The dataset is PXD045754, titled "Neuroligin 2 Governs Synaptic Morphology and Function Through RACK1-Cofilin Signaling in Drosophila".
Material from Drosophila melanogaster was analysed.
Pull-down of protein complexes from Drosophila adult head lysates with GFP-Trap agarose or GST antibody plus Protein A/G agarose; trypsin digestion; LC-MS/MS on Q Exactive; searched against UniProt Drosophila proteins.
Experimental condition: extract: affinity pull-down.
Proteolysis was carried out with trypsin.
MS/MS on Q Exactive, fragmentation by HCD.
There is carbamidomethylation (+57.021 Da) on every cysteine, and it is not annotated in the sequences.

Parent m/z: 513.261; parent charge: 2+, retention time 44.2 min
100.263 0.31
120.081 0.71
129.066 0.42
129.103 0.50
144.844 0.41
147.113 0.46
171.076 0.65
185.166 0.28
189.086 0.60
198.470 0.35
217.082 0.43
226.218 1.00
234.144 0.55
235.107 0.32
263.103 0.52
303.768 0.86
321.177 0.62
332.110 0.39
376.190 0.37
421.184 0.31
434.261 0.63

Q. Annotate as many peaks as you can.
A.
- 147.113: y(1) +K
- 234.144: y(2) +S
- 321.177: y(3) +S
- 434.261: y(4) +L
- 217.082: b(2) +TD
- 332.110: b(3) +D
- 129.103: y(1)-H2O
- 189.086: a(2)
- 235.107: int(DF-CO)
- 263.103: int(DF)
- 376.190: int(DFL)
- 120.081: immonium F

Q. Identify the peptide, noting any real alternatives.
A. TDDFLLSSK
Est. probability: 0.99

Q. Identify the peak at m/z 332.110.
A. m/z 332.110 is identified as b(3), representing the first 3 residues (TDD), charge 1+.

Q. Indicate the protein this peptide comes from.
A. Probable cytochrome P450 6a20 (Cyp6a20, Q9V773), residues 483 to 491.